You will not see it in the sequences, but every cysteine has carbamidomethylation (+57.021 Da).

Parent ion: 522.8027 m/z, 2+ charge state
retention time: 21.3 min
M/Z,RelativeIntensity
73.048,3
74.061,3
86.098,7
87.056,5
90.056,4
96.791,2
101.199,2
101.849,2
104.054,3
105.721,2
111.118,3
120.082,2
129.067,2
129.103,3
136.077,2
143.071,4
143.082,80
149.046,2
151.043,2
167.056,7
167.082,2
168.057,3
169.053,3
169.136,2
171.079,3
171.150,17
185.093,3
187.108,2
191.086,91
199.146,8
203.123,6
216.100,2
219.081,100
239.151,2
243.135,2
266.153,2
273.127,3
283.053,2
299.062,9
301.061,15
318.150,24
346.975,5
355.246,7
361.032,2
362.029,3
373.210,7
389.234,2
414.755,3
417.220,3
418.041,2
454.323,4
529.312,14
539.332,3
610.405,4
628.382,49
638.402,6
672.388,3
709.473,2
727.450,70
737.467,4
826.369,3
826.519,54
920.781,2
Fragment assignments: y1 +A at 90.06, y4 +PSV at 373.21, y5 +R at 529.31, y6 +V at 628.38, y7 +V at 727.45, y8 +V at 826.52, b2 +SM at 219.08, b3 +V at 318.15, b4 +V at 417.22, b6 +VR at 672.39, a2 at 191.09, PS-H2O internal at 167.08, VV-CO internal at 171.15, PS internal at 185.09, SV internal at 187.11, VV internal at 199.15, VVR internal at 355.25, imm(M) at 104.05
Best match: SMVVVRPSVA
Match confidence: 0.99
Modified residues: none | Monoisotopic mass: 1043.5798 Da | Error: +10.6 ppm

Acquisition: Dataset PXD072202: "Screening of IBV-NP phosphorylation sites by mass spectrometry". Species listed for the study: Influenza B virus and Influenza B virus (B/Yamanashi/61/2008). Experimental condition: strain: B/Yamanashi/61/2008; extract: in-gel tryptic digest. The proteins were cleaved with trypsin. MS instrument: Q Exactive.